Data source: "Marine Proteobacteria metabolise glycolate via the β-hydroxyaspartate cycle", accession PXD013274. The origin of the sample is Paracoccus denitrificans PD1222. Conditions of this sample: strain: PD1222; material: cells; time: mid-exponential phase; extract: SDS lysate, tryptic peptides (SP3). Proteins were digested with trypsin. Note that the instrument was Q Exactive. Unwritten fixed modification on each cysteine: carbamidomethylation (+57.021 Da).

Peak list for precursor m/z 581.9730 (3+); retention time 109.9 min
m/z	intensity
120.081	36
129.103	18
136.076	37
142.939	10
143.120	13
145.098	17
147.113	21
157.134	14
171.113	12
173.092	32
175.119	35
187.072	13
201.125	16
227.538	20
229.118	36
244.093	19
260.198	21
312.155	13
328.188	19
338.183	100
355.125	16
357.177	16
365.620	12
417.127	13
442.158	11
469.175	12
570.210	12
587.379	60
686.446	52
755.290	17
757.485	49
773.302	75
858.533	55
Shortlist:
1. QDIDDADITAVVEVLK (99%)
Precursor error: +1.9 ppm
Explained intensity: 65%
Protein's organism: Paracoccus denitrificans
Measured neutral mass: 1742.897 Da
Ions assigned: 773.302 b7, 587.379 y5, 858.533 y8, 686.446 y6, 757.485 y7, 229.118 int(DI), 173.092 int(TA), 147.113 y1, 260.198 y2, 244.093 b2, 328.188 int(VVE), 129.103 y1-H2O, 755.290 b7-H2O, 145.098 int(TA-CO), 201.125 int(DI-CO), 357.177 b3, 187.072 int(DA), 143.120 int(AV-CO), 417.127 int(DDAD), 570.210 b5-NH3, 171.113 int(AV)